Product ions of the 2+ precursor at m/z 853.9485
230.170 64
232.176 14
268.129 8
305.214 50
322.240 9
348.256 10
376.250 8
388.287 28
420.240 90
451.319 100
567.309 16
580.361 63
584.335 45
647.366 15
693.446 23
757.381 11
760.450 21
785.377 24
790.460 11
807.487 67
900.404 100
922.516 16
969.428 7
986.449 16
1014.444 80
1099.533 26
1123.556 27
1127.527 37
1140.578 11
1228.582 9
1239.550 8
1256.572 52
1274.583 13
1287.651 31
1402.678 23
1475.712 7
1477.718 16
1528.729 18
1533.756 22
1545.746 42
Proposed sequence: [TMTpro]-DFW[Dioxidation]DNLEK[TMTpro] (90%)
Modifications: a TMTpro tag on the N-terminus, dioxidation on W3 and a TMTpro tag on K8; Elemental formula: C65[13C]14H117N13[15N]4O24; Calculated monoisotopic mass: 1705.8808 Da; Bonds covered: 7 of 7; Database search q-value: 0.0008; Protein match: Apolipoprotein A-I (Apoa1, Q00623); Location: 93-100; Protein's organism: Mus musculus
Fragment annotation:
* 305.214 = cleaved tag
* 420.240 = b1
* 451.319 = y1
* 567.309 = b2
* 580.361 = y2
* 693.446 = y3
* 757.381 = a3
* 785.377 = b3
* 790.460 = y4-NH3
* 807.487 = y4
* 900.404 = b4
* 922.516 = y5
* 986.449 = a5
* 1014.444 = b5
* 1099.533 = a6
* 1123.556 = y6-NH3
* 1127.527 = b6
* 1140.578 = y6
* 1228.582 = a7
* 1239.550 = b7-NH3
* 1256.572 = b7
* 1287.651 = y7

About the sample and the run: Organism(s): Mus musculus. Digestion enzyme: trypsin. Recorded on Orbitrap Fusion Lumos.